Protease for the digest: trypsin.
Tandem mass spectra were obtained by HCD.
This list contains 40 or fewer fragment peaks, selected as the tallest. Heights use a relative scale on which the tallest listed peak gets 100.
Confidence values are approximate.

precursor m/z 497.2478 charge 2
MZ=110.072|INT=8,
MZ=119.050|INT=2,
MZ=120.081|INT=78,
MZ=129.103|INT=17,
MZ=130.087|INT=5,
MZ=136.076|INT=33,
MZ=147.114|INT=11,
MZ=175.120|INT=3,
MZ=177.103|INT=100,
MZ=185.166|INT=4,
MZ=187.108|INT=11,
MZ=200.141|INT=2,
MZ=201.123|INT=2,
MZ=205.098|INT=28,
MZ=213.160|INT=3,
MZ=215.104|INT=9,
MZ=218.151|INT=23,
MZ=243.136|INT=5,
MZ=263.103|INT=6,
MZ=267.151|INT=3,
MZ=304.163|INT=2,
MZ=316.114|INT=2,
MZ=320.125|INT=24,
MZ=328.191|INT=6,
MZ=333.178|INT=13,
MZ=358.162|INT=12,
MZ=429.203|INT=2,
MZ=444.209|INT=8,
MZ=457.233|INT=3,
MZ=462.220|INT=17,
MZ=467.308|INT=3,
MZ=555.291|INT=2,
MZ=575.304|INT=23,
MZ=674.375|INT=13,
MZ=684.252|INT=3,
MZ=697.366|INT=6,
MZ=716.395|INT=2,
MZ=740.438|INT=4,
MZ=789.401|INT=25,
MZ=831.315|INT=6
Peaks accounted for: 147.114: y1 +K; 218.151: y2 +A; 333.178: y3 +D; 462.220: y4 +E; 575.304: y5 +I; 674.375: y6 +V; 789.401: y7 +D; 205.098: b2 +GF; 320.125: b3 +D; 129.103: y1-H2O; 130.087: y1-NH3; 200.141: y2-H2O; 201.123: y2-NH3; 444.209: y4-H2O; 177.103: a2; 185.166: internal-VI-CO; 187.108: internal-DV-CO; 213.160: internal-VI; 215.104: internal-DV; 243.136: internal-IE; 263.103: internal-FD; 316.114: internal-EDA; 328.191: internal-DVI; 358.162: internal-IED; 457.233: internal-DVIE; 120.081: Imm-F
Peptide candidates:
* GFDVIEDAK (99%)
Mods: none
Calculated monoisotopic mass: 992.4815 Da
Precursor error: -0.4 ppm
Share of listed intensity explained: 85%
Bond coverage: 7 of 8